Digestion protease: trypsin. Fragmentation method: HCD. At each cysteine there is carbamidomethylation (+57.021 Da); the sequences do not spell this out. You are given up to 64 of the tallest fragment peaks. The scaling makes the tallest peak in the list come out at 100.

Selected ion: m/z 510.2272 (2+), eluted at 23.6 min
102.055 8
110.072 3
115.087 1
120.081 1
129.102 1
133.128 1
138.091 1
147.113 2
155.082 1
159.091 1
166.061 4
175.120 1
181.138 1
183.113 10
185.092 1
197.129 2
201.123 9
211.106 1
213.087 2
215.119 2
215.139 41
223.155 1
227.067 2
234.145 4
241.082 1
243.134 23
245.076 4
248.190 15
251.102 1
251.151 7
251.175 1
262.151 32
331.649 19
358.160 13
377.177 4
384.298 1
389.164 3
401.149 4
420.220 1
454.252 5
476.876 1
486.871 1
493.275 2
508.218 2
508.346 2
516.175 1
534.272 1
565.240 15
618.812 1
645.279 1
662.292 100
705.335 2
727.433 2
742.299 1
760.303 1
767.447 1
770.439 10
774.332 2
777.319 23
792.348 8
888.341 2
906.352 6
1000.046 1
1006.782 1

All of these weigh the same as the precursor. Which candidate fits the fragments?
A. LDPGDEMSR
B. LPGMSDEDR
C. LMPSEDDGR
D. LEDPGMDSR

LEDPGMDSR (D).

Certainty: secure
Marked peaks: 102.06: E immonium | 155.08: internal PG | 175.12: y1 | 185.09: internal DP-28 | 213.09: internal DP | 215.14: a2 | 227.07: internal ED-18 | 243.13: b2 | 245.08: internal ED | 262.15: y2 | 331.65: y6(2+) | 358.16: b3 | 377.18: y3 | 389.16: y7(2+) | 401.15: internal DPGM | 508.22: y4 | 565.24: y5 | 662.29: y6 | 777.32: y7